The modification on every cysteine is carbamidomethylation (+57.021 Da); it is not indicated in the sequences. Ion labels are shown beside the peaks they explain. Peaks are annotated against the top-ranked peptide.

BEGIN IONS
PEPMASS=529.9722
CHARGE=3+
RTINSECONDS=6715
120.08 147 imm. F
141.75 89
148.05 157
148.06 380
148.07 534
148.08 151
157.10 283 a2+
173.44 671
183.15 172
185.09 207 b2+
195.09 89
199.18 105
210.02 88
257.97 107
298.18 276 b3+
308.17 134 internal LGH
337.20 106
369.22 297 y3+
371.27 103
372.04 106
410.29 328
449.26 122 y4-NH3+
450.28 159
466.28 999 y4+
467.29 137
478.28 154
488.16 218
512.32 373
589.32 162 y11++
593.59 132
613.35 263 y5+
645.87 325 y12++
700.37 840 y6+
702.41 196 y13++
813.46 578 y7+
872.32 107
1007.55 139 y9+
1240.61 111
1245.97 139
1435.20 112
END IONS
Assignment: SPLLGLGHLSFPPPR, 99%
Modifications: none
Precursor error: +0.9 ppm
Share of listed intensity explained: 51%
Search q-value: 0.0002
Protein match: WD repeat-containing protein WRAP73 (Wrap73, Q9JM98)
Species: Mus musculus
Observed mass: 1586.895 Da
Order taken from the database: S1-P2, G5-L6, G7-H8, P13-R15

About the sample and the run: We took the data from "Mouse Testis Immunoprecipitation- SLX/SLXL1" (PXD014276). Sample: Mus musculus. Recorded for this sample: material: testis lysate; treatment: SLX/SLXL1 antibody immunoprecipitation. Enzymatic digestion was performed using trypsin. The experiment used HCD for fragmentation.